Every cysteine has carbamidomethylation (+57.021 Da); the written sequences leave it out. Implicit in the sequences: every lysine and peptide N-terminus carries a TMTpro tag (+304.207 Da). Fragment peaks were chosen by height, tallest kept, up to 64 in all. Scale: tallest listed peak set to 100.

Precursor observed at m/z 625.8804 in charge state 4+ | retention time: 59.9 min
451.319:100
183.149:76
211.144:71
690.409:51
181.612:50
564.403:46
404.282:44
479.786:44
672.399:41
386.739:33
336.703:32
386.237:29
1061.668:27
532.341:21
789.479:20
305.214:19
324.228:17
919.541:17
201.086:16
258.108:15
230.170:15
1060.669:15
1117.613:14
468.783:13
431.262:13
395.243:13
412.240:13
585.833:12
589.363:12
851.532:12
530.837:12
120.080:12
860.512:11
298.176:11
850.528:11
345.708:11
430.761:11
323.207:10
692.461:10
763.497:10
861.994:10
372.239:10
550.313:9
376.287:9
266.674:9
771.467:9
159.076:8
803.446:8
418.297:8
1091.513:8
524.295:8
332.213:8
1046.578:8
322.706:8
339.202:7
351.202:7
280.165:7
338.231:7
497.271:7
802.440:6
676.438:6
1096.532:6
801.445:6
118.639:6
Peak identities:
451.319: y1 +K
564.403: y2 +L
692.461: y3 +Q
763.497: y4 +A
850.528: y5 +S
1060.669: y7 +PI
530.837: y7^2
404.282: b1 +V
532.341: b2 +Q
589.363: b3 +G
690.409: b4 +T
789.479: b5 +V
860.512: b6 +A
1046.578: b8 +EG
1117.613: b9 +A
672.399: b4-H2O
771.467: b5-H2O
376.287: a1
258.108: AEG internal
280.165: PIS-H2O internal
298.176: PIS internal
324.228: PII internal
339.202: GAPI internal
497.271: PISAQ internal
305.214: intact tag
851.532: y5 iso1
Top candidate: VQGTVAEGAPIIPISAQLK [secure]
Elemental formula: C101[13C]14H196N24[15N]4O32; Precursor mass error: +0.1 ppm; Cleavages seen: 14 of 18; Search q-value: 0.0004

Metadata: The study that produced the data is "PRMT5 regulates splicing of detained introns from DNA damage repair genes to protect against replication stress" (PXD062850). The biological material was derived from Homo sapiens. The sample: material: Merkel cell carcinoma cells. The enzyme used for digestion was trypsin. Which instrument and fragmentation? Orbitrap Eclipse and HCD.